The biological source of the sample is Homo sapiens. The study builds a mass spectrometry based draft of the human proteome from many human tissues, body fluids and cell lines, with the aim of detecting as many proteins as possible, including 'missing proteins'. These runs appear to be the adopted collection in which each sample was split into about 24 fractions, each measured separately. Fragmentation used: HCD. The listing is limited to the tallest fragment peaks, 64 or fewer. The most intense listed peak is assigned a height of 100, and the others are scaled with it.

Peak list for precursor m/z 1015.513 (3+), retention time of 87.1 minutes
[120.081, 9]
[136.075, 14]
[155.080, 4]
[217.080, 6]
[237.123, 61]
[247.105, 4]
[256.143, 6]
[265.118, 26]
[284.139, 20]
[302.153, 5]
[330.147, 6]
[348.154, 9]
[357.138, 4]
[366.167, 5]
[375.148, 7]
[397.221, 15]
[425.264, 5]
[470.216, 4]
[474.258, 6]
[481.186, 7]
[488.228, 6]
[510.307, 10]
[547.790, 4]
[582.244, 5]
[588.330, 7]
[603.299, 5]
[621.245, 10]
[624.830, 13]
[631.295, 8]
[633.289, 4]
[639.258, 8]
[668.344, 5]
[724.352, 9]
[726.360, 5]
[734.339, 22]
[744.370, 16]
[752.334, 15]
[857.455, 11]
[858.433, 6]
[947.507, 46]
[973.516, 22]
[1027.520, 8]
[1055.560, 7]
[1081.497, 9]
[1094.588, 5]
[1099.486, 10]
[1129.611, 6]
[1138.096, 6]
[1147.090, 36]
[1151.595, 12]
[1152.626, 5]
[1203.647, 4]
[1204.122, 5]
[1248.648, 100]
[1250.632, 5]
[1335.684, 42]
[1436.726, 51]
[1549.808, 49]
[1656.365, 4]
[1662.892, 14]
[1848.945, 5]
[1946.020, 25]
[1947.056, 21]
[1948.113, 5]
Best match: TYTDTGLPSYPWILTSPGFPYVYHIR
Assignment confidence: 99%
Chemical formula: C147H206N32O39
Explained intensity: 85%
Backbone bonds with an ion: 18 of 25
From protein: Proline-rich protein 27 (PRR27, Q6MZM9)
Taxon: Homo sapiens
Precursor neutral mass: 3043.517 Da
Order not fixed by the main ion series: T1-Y2, P8-Y10, P20-V22, H24-R26
Fragment ions: y3 +HIR = 425.264, y4 +Y = 588.330, y7 +PYV = 947.507, y7^2 = 474.258, y8 +F = 1094.588, y8^2 = 547.790, y9 +G = 1151.595, y10 +P = 1248.648, y10^2 = 624.830, y11 +S = 1335.684, y11^2 = 668.344, y12 +T = 1436.726, y13 +L = 1549.808, y14 +I = 1662.892, y15 +W = 1848.945, y16 +P = 1946.020, y16^2 = 973.516, y19^2 +PSY = 1147.090, y20^2 +L = 1203.647, b2 +TY = 265.118, b3 +T = 366.167, b4 +D = 481.186, b5 +T = 582.244, b6 +G = 639.258, b7 +L = 752.334, b10 +PSY = 1099.486, y19-H2O^2 = 1138.096, b2-H2O = 247.105, b3-H2O = 348.154, b6-H2O = 621.245, b7-H2O = 734.339, b10-H2O = 1081.497, a2 = 237.123, a7 = 724.352, internal PG = 155.080, internal TD = 217.080, internal PW-CO = 256.143, internal PW = 284.139, internal TDTG = 375.148, internal PWI = 397.221, internal PWIL = 510.307, internal PSYPWI = 744.370, imm(F) = 120.081, imm(Y) = 136.075